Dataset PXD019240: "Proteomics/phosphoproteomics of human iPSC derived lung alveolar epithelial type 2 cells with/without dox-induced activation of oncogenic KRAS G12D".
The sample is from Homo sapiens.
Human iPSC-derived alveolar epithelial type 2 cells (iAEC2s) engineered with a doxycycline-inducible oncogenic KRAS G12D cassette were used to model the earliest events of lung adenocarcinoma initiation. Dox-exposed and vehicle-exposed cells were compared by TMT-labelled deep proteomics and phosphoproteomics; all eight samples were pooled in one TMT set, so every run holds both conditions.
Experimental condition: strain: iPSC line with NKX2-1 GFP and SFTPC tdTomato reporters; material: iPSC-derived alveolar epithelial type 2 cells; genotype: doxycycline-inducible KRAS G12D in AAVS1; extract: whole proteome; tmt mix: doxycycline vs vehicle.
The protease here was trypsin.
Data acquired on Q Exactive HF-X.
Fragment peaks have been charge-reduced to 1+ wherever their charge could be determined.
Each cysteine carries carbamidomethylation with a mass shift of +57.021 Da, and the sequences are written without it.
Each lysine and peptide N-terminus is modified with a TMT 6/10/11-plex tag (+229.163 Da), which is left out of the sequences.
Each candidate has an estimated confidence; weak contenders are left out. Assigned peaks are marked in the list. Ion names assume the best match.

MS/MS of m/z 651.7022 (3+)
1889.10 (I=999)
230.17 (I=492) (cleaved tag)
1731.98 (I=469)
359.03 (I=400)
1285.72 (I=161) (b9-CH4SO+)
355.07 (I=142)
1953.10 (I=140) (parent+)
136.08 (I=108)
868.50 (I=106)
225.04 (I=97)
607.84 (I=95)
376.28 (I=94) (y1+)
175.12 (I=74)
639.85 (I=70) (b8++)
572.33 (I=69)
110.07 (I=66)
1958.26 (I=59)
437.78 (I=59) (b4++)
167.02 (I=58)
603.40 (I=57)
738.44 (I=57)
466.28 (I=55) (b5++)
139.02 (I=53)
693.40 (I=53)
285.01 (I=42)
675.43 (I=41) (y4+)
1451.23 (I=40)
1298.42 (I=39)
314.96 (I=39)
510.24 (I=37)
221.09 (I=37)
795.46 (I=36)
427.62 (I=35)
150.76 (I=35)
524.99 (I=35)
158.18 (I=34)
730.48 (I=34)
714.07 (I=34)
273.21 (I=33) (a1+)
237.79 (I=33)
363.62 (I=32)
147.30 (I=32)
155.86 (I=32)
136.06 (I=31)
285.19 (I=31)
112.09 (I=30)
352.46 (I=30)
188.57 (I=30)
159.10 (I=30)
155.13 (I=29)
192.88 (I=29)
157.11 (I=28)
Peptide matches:
* ASKEGM[+15.9949]EAAVEK - fairly high
Mods: oxidation on M6
Molecular formula: C75[13C]12H148N17[15N]3O27S
Calculated monoisotopic mass: 1952.0857 Da
Intensity explained: 23%
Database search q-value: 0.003
From protein: 5'-3' exoribonuclease 2 (XRN2, Q9H0D6)
Residues whose order the peaks leave open: A1-E4, M6-A8, A9-E11